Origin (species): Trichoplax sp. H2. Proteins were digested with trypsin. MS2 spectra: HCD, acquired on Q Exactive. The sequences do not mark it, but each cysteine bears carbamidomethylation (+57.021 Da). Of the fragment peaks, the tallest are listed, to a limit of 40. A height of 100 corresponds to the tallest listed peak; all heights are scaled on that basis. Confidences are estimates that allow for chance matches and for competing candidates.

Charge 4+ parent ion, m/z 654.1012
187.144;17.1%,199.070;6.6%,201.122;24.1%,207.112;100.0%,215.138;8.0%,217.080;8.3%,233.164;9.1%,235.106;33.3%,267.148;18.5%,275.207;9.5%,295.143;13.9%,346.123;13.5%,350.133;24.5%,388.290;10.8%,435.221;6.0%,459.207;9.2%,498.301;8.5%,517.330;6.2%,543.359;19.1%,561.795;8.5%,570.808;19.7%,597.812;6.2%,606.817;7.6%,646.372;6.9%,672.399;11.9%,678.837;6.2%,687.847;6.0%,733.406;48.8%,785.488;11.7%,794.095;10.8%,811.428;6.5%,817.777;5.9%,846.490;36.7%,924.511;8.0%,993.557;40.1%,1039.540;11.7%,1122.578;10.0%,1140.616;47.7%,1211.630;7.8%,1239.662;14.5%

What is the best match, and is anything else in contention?
  YADIIRPSIEDTVFFLSEELKK | secure, 99%

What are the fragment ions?
- a2, 207.112
- y6, 733.406
- y9, 1140.616
- y8, 993.557
- y7, 846.490
- b2, 235.106
- b3, 350.133
- internal-SI, 201.122
- internal-FF-CO, 267.148
- internal-FF, 295.143
- internal-EDT, 346.123
- y3, 388.290
- y2, 275.207
- internal-IEDT, 459.207
- internal-DIIR, 498.301
- internal-DT, 217.080
- y5, 646.372
- internal-DT-H2O, 199.070
- b12-H2O^2, 678.837
- y4, 517.330
- b12^2, 687.847

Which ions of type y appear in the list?
y2, y3, y4, y5, y6, y7, y8 and y9.

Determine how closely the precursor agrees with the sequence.
Taking 654.1007 as the calculated m/z, the error equals +0.7 ppm.

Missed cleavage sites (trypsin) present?
Total missed: 1 (after K21).

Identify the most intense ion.
The m/z 207.112 peak is a2, meaning the first 2 residues (YA), charge 1+, minus CO.